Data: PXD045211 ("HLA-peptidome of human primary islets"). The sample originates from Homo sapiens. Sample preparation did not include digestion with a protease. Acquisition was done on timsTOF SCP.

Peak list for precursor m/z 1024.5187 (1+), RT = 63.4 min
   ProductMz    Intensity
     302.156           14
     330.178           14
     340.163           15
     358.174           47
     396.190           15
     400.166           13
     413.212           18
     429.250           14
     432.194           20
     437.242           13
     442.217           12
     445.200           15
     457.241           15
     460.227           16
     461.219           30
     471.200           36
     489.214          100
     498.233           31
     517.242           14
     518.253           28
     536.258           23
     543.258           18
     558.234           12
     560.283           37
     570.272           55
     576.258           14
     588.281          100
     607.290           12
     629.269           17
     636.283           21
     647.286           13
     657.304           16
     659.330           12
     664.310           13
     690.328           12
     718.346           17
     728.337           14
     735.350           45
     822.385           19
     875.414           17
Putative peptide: GASAAMVFSAL - 99%
Modified residues: none
Elemental formula: C45H73N11O14S
Calculated mass: 1023.5059 Da
Precursor error: +5.4 ppm
Backbone bonds with an ion: 5 of 10
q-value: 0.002
Organism: Homo sapiens
Order not fixed by the main ion series: G1-A5, A10-L11
Annotated peaks: y4 437.24 | b5 358.17 | b6 +M 489.21 | b7 +V 588.28 | b8 +F 735.35 | b9 +S 822.39 | b5-H2O 340.16 | b6-H2O 471.20 | b7-H2O 570.27 | b10-H2O 875.41 | a5 330.18 | a6 461.22 | a7 560.28 | AMV internal 302.16